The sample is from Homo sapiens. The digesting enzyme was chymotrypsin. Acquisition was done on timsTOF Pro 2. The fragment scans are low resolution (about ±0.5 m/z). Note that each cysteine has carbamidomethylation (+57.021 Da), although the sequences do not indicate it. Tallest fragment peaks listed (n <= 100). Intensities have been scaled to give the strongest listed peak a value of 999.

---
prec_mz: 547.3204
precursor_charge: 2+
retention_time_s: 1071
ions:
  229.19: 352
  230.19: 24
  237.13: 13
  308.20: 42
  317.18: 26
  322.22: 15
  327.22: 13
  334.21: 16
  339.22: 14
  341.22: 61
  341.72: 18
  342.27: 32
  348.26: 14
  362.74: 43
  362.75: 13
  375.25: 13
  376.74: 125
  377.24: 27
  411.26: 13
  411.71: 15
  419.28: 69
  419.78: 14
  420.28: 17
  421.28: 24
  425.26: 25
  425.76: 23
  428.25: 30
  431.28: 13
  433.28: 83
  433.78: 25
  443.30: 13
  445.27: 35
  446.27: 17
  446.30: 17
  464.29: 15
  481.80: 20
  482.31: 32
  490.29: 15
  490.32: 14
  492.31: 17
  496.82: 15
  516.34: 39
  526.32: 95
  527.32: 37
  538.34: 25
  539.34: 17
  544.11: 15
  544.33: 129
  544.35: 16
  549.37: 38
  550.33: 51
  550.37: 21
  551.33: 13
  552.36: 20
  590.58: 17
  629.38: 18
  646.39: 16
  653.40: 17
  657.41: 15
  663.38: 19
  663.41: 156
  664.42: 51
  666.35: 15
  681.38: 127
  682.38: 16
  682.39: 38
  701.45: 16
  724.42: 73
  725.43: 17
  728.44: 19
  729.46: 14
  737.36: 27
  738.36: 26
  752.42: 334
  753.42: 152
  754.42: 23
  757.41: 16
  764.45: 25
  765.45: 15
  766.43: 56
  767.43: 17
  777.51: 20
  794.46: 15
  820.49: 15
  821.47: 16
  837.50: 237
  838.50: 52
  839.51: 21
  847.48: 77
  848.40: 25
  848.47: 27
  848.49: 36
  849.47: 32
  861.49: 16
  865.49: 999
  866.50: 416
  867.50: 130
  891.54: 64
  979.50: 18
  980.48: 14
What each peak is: 229.19 y2, 317.18 b3, 342.27 y3, 376.74 b7++, 428.25 b4-NH3, 433.28 b8++, 445.27 b4, 516.34 a5, 526.32 b5-H2O, 538.34 p-H2O++, 544.33 b5, 550.33 y5, 663.41 b6-H2O, 681.38 b6, 682.38 b6 isotope, 724.42 a7, 752.42 b7, 753.42 b7 isotope, 777.51 y7, 837.50 a8, 847.48 b8-H2O, 865.49 b8, 866.50 b8 isotope, 891.54 y8
First choice: TTNKVHAIPL [secure]
PTMs: none
Chemical formula: C49H84N14O14
Precursor error: -2.6 ppm
Intensity explained: 67%
Measured neutral mass: 1092.626 Da
Order not shown by the fragments: P9-L10